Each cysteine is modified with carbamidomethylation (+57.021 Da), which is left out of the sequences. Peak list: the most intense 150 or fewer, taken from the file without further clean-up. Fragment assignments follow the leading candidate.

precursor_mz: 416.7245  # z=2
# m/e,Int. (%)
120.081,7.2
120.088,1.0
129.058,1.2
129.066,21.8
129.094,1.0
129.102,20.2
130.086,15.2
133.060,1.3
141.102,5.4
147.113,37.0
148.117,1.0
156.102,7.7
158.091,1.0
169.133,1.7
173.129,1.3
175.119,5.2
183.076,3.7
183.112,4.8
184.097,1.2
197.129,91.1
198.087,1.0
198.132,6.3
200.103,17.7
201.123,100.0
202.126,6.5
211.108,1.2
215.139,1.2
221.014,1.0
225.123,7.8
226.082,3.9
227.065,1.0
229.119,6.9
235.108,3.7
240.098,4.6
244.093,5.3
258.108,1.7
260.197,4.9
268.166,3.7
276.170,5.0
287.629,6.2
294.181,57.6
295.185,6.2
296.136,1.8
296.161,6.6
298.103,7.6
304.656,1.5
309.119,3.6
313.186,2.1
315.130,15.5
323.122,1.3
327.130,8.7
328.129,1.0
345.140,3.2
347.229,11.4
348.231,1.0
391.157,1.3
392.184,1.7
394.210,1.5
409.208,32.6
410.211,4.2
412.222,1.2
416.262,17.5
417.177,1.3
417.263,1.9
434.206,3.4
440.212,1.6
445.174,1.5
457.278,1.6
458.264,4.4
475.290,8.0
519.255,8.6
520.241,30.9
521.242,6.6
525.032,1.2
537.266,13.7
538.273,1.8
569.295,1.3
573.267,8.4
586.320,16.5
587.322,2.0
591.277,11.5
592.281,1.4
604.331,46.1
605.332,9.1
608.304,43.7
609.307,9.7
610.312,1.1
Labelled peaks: 129.102 is y1-H2O | 130.086 is y1-NH3 | 147.113 is y1 | 148.117 is y1 iso1 | 201.123 is a2 | 202.126 is a2 iso1 | 211.108 is b2-H2O | 229.119 is b2 | 260.197 is y2 | 327.130 is internal EQS-H2O | 345.140 is internal EQS | 347.229 is y3 | 348.231 is y3 iso1 | 457.278 is y4-H2O | 458.264 is y4-NH3 | 475.290 is y4 | 586.320 is y5-H2O | 587.322 is y5-H2O iso1 | 604.331 is y5 | 605.332 is y5 iso1
ID: DIEQSIK [more likely than not]; else DLEQSIK [less likely]
The sequence fits with Ile and with Leu.
Precursor neutral mass: 831.434 Da

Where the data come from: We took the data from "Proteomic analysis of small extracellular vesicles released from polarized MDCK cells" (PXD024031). The biological source of the sample is Canis lupus familiaris. Sample conditions: strain: MDCK; material: small extracellular vesicles (100,000 g pellet) from conditioned medium; medium: culture medium without fetal bovine serum. The peptides come from proteins digested with trypsin. The spectra were recorded on Q Exactive.